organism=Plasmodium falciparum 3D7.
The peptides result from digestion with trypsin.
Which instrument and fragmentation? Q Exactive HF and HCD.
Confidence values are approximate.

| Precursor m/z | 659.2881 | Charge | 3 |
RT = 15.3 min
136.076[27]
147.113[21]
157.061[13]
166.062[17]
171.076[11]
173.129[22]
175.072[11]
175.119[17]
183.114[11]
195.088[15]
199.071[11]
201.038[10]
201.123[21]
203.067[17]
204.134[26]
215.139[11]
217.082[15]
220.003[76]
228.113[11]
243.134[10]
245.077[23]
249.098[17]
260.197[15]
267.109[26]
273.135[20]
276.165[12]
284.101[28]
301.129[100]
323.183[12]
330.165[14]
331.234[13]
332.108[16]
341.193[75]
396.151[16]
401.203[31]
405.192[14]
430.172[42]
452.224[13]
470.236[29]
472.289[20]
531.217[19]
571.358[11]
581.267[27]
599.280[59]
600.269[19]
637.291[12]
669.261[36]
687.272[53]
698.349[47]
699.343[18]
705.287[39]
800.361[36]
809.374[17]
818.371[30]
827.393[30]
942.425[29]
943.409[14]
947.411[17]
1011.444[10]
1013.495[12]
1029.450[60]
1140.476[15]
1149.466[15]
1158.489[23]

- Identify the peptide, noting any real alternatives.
  YHETSSLESDEVEEHGK, probability 0.99

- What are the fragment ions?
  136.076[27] [Imm-Y]
147.113[21] [y1]
157.061[13] [int SS-H2O]
166.062[17] [n/a]
171.076[11] [n/a]
173.129[22] [int SL-CO]
175.072[11] [int SS]
175.119[17] [n/a]
183.114[11] [int SL-H2O]
195.088[15] [int HG]
199.071[11] [int ES-H2O]
201.038[10] [n/a]
201.123[21] [int SL]
203.067[17] [int SD]
204.134[26] [y2]
215.139[11] [int LE-CO]
217.082[15] [int ES]
220.003[76] [n/a]
228.113[11] [n/a]
243.134[10] [int LE]
245.077[23] [int DE]
249.098[17] [int HE-H2O]
260.197[15] [n/a]
267.109[26] [int HE]
273.135[20] [a2]
276.165[12] [n/a]
284.101[28] [n/a]
301.129[100] [b2]
323.183[12] [y3-H2O]
330.165[14] [int SLE]
331.234[13] [n/a]
332.108[16] [int ESD]
341.193[75] [y3]
396.151[16] [int EEH]
401.203[31] [n/a]
405.192[14] [y7-H2O++]
430.172[42] [b3]
452.224[13] [y4-H2O]
470.236[29] [y4]
472.289[20] [n/a]
531.217[19] [b4]
571.358[11] [n/a]
581.267[27] [y5-H2O]
599.280[59] [y5]
600.269[19] [n/a]
637.291[12] [n/a]
669.261[36] [n/a]
687.272[53] [b6-H2O]
698.349[47] [y6]
699.343[18] [n/a]
705.287[39] [b6]
800.361[36] [b7-H2O]
809.374[17] [y7-H2O]
818.371[30] [b7]
827.393[30] [y7]
942.425[29] [y8]
943.409[14] [n/a]
947.411[17] [b8]
1011.444[10] [y9-H2O]
1013.495[12] [n/a]
1029.450[60] [y9]
1140.476[15] [y10-H2O]
1149.466[15] [b10]
1158.489[23] [y10]